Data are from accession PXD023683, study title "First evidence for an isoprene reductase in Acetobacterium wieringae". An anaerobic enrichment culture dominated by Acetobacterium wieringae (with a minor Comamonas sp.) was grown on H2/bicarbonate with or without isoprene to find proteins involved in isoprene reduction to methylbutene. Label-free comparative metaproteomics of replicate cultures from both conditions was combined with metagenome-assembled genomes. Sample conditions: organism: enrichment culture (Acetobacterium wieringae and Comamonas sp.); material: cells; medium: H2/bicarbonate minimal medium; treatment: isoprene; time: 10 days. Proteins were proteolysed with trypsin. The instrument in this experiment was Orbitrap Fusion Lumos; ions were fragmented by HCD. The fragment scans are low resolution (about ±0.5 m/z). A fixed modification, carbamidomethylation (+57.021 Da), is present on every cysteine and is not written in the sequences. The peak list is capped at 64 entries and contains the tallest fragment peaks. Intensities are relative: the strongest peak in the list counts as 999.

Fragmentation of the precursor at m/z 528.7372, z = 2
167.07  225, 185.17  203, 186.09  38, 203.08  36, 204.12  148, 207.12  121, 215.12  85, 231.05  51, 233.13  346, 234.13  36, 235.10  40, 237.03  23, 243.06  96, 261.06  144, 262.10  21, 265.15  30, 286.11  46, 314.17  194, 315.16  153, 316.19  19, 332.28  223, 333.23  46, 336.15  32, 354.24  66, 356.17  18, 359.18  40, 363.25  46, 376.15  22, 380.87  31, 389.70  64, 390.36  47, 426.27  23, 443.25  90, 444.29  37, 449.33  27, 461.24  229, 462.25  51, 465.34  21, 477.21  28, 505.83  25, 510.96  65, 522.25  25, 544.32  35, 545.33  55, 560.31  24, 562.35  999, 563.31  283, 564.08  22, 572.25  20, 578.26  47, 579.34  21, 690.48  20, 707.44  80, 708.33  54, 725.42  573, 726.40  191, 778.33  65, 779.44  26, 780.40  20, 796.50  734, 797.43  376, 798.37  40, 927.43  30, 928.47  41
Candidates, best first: {"EMAYTEQGK": 0.99}
Modified residues: none
Chemical formula: C44H69N11O17S
Theoretical neutral mass: 1055.4594 Da
Precursor mass error: +0.5 ppm
Matched intensity: 69%
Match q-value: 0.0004
Measured neutral mass: 1055.460 Da
Stretches of unproven order: E6-Q7, G8-K9
Fragment ions:
- 204.12: y2
- 461.24: y4
- 562.35: y5
- 725.42: y6
- 796.50: y7
- 927.43: y8
- 261.06: b2
- 443.25: y4-18
- 544.32: y5-18
- 545.33: y5-17
- 243.06: b2-18
- 477.21: b4-18
- 578.26: b5-18
- 233.13: a2
- 314.17: b3-18 or y3-18
- 332.28: y3 or b3
- 462.25: y4 M+1
- 563.31: y5 M+1
- 579.34: b5-18 M+1
- 726.40: y6 M+1
- 797.43: y7 M+1